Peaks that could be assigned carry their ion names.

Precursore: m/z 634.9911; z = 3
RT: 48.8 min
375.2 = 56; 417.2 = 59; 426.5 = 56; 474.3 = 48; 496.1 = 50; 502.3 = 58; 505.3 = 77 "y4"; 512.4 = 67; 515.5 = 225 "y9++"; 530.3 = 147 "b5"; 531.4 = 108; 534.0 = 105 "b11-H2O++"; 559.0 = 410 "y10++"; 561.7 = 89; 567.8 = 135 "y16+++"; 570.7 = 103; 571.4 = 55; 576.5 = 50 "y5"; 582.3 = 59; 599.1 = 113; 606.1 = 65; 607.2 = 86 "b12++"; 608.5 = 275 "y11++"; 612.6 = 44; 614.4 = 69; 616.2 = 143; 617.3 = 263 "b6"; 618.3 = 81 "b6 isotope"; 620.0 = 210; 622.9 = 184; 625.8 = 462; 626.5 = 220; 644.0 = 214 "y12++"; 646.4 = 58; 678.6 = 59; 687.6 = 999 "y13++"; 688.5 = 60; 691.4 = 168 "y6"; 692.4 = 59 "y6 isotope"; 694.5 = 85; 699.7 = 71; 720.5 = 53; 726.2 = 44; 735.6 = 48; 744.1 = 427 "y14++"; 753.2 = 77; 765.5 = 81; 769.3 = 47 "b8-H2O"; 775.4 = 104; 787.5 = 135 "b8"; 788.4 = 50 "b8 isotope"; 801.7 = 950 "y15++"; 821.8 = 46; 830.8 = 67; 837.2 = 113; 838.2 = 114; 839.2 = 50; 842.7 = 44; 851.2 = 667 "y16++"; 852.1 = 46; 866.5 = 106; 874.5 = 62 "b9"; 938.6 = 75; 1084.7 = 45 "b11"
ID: SDVDLSAVSPLKN[+0.9840]AAMQR
Chance of being right: 98%
Competing matches: -
Calculated mass: 1901.9517 Da
Precursor error: -0.1 ppm
Bond coverage: 12 of 17
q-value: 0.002
Observed mass: 1901.951 Da

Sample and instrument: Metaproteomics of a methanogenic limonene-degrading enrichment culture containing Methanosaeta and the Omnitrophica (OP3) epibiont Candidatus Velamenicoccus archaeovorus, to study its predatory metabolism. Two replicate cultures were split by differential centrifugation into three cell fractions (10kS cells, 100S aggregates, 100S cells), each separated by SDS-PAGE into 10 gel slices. Proteolysis was carried out with trypsin. Instrument: LTQ Orbitrap Velos; fragmentation: CID. Expect fragment mass errors of up to 0.5 m/z.